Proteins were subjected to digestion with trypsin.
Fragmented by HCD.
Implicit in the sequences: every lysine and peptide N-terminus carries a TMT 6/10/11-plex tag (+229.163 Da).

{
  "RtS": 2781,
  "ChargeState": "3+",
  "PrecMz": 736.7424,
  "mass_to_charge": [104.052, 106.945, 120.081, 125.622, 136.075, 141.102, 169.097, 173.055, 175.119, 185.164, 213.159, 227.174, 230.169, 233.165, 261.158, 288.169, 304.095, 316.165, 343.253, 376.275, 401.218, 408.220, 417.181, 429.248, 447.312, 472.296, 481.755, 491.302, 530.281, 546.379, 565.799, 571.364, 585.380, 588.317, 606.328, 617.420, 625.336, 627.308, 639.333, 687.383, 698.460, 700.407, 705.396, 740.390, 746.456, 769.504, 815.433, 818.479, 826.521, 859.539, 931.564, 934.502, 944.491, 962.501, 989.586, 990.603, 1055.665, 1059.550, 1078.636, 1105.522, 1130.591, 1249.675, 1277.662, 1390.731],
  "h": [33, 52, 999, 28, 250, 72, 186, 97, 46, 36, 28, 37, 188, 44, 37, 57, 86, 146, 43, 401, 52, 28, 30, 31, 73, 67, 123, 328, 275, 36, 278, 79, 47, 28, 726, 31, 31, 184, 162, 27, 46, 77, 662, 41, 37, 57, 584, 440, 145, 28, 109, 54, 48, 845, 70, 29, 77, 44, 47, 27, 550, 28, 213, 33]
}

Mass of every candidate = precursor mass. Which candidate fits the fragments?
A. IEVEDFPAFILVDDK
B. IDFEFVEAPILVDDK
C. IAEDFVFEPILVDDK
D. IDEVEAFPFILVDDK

Best fit: A
A count of matched b and y ions gives 17 for A, 9 for B, 9 for C and 12 for D.

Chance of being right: 90%
Fragment matches: 120.081 -> Imm-F, 962.501 -> b6, 606.328 -> y3, 705.396 -> y4, 815.433 -> b5, 1130.591 -> b8, 818.479 -> y5, 376.275 -> y1, 491.302 -> y2, 1277.662 -> b9, 230.169 -> intact tag, 169.097 -> PA internal, 316.165 -> FPA internal, 931.564 -> y6, 571.364 -> b3, 700.407 -> b4, 141.102 -> PA-CO internal, 472.296 -> b2, 934.502 -> a6, 944.491 -> b6-H2O, 1078.636 -> y7, 1059.550 -> b7, 233.165 -> FI-CO internal, 343.253 -> b1, 227.174 -> IL internal, 261.158 -> FI internal, 185.164 -> LV-CO internal, 1390.731 -> b10, 429.248 -> PAFI internal, 588.317 -> y3-H2O, 213.159 -> LV internal, 687.383 -> y4-H2O
Looks chimeric with: IIELAGYLDSYIPEPER/3 at m/z 736.40, with 175.119 -> y1, 585.380 -> b3, 627.308 -> y5, 698.460 -> b4, 740.390 -> y6, 769.504 -> b5, 826.521 -> b6, 989.586 -> b7